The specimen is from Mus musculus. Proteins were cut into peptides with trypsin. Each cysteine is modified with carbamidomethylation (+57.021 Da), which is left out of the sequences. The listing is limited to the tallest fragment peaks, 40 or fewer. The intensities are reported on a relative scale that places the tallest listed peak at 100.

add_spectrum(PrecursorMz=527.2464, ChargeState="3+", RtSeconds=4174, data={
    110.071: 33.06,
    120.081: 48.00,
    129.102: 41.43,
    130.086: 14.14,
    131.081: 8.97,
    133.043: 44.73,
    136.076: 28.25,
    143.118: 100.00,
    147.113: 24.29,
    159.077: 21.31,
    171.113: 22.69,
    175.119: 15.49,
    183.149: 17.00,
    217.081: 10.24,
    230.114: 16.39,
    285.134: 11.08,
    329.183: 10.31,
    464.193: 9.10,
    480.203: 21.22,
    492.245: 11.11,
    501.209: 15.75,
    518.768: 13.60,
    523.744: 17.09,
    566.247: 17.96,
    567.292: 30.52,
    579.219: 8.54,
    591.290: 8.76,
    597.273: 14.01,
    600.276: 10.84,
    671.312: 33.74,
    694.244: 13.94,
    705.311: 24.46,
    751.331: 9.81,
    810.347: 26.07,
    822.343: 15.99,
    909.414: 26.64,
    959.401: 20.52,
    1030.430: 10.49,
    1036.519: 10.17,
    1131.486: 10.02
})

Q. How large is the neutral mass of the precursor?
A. Evaluating 3 × (m/z − 1.00728) gives 1578.717 Da.

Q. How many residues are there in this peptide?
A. Residue count: 13.

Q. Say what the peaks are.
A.
y1: 147.113
y6: 810.347
y7: 909.414
y8(2+): 523.744
y9(2+): 597.273
y11(2+): 705.311
b2: 171.113
b6: 671.312
y1-H2O: 129.102
y1-NH3: 130.086
a2: 143.118
internal SE: 217.081
internal FH: 285.134
internal SEFH: 501.209
imm H: 110.071
imm F: 120.081
imm C(cam): 133.043

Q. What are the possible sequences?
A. AVSEFHVCCETLK
Match probability: 99%

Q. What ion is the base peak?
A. m/z 143.118 corresponds to a2, i.e. the first 2 residues (AV), charge 1+, minus CO.

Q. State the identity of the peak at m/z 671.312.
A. The annotation at m/z 671.312 is b6, which stands for the first 6 residues (AVSEFH), charge 1+.

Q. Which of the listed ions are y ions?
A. y1, y6, y7, y8, y9 and y11.